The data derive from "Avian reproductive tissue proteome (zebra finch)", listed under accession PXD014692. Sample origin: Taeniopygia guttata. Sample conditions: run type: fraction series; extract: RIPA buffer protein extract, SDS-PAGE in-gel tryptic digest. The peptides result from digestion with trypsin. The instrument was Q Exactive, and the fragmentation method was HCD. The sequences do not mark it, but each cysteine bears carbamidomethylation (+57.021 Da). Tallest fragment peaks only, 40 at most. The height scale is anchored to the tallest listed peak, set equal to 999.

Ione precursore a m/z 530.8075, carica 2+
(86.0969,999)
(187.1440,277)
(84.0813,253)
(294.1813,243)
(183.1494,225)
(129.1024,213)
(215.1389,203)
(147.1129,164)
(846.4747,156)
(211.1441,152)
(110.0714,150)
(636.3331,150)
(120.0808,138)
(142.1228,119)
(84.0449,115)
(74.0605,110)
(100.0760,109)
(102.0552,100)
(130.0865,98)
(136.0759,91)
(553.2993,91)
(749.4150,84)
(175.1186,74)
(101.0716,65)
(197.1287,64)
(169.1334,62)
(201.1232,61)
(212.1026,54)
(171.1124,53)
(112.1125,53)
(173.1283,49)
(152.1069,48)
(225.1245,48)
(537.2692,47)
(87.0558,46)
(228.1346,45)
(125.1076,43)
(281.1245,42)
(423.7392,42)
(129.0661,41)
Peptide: LTPLVQDFK
Match confidence: 99%
Elemental formula: C50H81N11O14; Precursor error: +3.8 ppm; Share of listed intensity explained: 76%; Bond coverage: 6 of 8; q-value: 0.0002
Matched peaks: 86.0969 -> Imm-L/I, 187.1440 -> a2, 84.0813 -> Imm-K-NH3, 294.1813 -> y2, 183.1494 -> internal PL-CO, 129.1024 -> y1-H2O, 215.1389 -> b2, 147.1129 -> y1, 846.4747 -> y7, 211.1441 -> internal PL, 636.3331 -> y5, 120.0808 -> Imm-F, 84.0449 -> Imm-Q-NH3, 74.0605 -> Imm-T, 130.0865 -> y1-NH3, 553.2993 -> internal PLVQD, 749.4150 -> y6, 101.0716 -> Imm-Q, 197.1287 -> b2-H2O, 537.2692 -> y4, 228.1346 -> internal VQ, 423.7392 -> y7^2